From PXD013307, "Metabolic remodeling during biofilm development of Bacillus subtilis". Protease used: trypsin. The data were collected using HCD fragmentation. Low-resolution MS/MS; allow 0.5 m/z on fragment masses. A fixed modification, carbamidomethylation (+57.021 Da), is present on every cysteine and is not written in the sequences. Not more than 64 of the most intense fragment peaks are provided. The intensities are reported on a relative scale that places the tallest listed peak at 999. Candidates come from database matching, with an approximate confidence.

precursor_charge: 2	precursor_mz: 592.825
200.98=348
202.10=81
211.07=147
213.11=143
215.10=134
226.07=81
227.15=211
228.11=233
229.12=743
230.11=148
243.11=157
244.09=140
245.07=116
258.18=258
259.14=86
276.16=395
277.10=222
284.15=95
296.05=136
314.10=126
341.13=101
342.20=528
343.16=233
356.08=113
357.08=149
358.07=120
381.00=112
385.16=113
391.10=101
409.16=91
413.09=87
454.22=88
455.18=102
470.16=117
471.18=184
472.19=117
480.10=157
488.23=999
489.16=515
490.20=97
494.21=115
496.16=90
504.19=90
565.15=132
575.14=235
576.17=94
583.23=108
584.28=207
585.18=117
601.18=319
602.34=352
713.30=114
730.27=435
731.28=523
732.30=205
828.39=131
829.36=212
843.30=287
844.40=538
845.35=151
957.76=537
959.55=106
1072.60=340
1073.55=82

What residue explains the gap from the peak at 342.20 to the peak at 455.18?
Peak-to-peak difference 112.98; matches leucine or isoleucine (L/I), residue mass 113.08.

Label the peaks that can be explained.
200.98: a2
211.07: b2-H2O
229.12: b2
276.16: y2
314.10: a3
342.20: b3
391.10: y3
455.18: b4
470.16: y4-H2O
471.18: y4-NH3
488.23: y4
601.18: y5
713.30: y6-NH3
730.27: y6
843.30: y7

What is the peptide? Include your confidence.
* IDIIELPDEK (firm, 99%)